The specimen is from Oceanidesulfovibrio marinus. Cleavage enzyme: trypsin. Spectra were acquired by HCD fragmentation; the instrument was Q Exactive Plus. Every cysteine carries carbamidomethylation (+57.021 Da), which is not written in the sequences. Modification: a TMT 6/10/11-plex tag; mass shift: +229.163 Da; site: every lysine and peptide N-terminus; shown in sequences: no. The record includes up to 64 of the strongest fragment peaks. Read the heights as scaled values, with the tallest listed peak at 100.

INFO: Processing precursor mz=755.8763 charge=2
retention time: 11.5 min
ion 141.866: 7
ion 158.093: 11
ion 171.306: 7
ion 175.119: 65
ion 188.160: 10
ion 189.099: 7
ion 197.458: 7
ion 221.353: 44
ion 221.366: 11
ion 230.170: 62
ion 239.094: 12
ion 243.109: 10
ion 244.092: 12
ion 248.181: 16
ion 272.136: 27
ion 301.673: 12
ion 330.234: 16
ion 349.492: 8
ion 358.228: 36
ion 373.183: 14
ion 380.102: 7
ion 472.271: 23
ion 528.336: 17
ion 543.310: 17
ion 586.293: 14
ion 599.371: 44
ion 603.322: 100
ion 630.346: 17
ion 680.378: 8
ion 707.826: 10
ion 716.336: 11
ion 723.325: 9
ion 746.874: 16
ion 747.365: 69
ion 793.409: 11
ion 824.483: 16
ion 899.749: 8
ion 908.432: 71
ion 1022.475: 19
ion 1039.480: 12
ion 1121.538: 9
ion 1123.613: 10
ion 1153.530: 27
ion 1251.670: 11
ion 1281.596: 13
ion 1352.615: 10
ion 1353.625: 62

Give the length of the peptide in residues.
It has 11 residues.

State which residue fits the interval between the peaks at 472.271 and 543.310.
Between the peaks lies a gap of 71.039, matching alanine (A), for which the residue mass is 71.037.

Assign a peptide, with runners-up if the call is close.
QNASYDNVTNR
P(correct): 0.99

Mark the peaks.
- 158.09: y1-NH3
- 175.12: y1
- 230.17: tag ion
- 272.14: y2-NH3
- 330.23: a1
- 358.23: b1
- 373.18: y3-NH3
- 472.27: b2
- 543.31: b3
- 586.29: y5-NH3
- 603.32: y5
- 630.35: b4
- 746.87: p-H2O^2
- 747.37: p-NH3^2
- 793.41: b5
- 908.43: b6
- 1022.48: b7
- 1039.48: y9
- 1121.54: b8
- 1153.53: y10

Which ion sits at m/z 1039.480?
Ion y9 is the peak at m/z 1039.480: the last 9 residues (ASYDNVTNR), charge 1+.